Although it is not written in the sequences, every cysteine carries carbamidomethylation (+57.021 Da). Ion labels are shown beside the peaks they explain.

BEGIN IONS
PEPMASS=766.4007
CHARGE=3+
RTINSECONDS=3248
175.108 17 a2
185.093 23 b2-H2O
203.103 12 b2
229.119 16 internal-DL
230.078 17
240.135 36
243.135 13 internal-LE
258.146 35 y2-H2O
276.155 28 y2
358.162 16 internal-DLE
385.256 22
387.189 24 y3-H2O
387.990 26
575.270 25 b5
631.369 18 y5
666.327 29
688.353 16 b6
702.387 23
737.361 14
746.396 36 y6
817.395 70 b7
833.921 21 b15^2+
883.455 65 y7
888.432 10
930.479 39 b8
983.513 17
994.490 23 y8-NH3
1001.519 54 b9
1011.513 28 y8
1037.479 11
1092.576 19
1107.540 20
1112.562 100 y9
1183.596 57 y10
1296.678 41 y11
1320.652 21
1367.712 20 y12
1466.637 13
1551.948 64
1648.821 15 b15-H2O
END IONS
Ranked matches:
1) TTEKDLEIALATQHDLIEEK: confident, 99%
Mods: none
Chemical formula: C99H165N25O37
Theoretical neutral mass: 2296.1798 Da
Measured neutral mass: 2296.180 Da
Stretches of unproven order: E3-D5, L16-E18, E19-K20

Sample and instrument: Recorded for this sample: organism: Treponema phagedenis; material: cell pellet. Enzyme: trypsin. MS used: Q Exactive.